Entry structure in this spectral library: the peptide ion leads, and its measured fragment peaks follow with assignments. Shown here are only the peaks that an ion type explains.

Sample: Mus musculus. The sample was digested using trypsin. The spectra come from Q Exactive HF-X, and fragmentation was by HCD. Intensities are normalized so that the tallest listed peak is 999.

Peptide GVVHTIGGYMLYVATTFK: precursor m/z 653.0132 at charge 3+
Masse 104.053 Int. 310 <immonium M>; Masse 110.071 Int. 252 <immonium H>; Masse 120.081 Int. 238 <immonium F>; Masse 129.102 Int. 404 <a2>; Masse 130.087 Int. 110 <y1-NH3>; Masse 136.076 Int. 999 <immonium Y>; Masse 147.113 Int. 228 <y1>; Masse 294.180 Int. 114 <y2>;
Masse 496.281 Int. 135 <y4>; Masse 567.315 Int. 351 <y5>; Masse 666.386 Int. 388 <y6>; Masse 721.398 Int. 152 <b8>; Masse 829.446 Int. 658 <y7>; Masse 884.458 Int. 404 <b9>; Masse 942.519 Int. 213 <y8>; Masse 1015.506 Int. 313 <b10>;
Masse 1128.585 Int. 140 <b11>
How sure: 99%